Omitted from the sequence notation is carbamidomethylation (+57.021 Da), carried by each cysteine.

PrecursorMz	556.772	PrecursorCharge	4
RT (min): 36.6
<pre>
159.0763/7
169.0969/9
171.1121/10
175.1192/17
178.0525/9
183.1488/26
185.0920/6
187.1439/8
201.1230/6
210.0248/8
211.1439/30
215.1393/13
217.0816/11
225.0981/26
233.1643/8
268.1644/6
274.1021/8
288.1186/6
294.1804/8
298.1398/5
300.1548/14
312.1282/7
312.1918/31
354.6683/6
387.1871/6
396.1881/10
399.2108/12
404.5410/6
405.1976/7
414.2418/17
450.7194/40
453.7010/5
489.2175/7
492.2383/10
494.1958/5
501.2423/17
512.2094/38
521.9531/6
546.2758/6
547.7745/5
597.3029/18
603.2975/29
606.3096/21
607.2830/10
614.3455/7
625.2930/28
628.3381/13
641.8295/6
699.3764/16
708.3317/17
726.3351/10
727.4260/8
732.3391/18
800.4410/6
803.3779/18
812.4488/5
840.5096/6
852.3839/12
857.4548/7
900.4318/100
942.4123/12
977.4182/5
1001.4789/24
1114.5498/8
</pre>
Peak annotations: 175.12 = y1; 399.21 = y3; 546.28 = y4; 603.30 = y5; 732.34 = y6; 803.38 = y7; 900.43 = y8; 450.72 = y8^2+; 1001.48 = y9; 501.24 = y9^2+; 1114.55 = y10; 606.31 = y11^2+; 404.54 = y11^3+; 641.83 = y12^2+; 225.10 = b2; 312.13 = b3; 512.21 = b5; 625.29 = b6; 726.34 = b7; 942.41 = b9; 492.24 = y9-H2O^2+; 597.30 = y11-H2O^2+; 494.20 = b5-H2O; 607.28 = b6-H2O; 708.33 = b7-H2O; 354.67 = b7-H2O^2+; 405.20 = b8-H2O^2+; 159.08 = int SA; 169.10 = int AP; 183.15 = int PL-CO; 187.14 = int LT-CO; 211.14 = int PL; 215.14 = int LT; 217.08 = int TD; 288.12 = int SAE; 294.18 = int PLT-H2O; 298.14 = int PAE; 312.19 = int PLT
Candidate peptides:
* SHSAELTTDAPLTPAEGFSHR, 99%
Theoretical neutral mass: 2223.0556 Da; Matched intensity: 76%; Bonds covered: 16 of 20; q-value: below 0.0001; Species: Amycolatopsis mediterranei; Order not shown by the fragments: S1-H2, A4-E5, T8-D9, S19-H20

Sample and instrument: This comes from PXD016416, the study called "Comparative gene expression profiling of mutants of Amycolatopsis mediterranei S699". Derived from Amycolatopsis mediterranei S699. Sample details: material: cells. Protease used: trypsin. The peptides were measured on Q Exactive.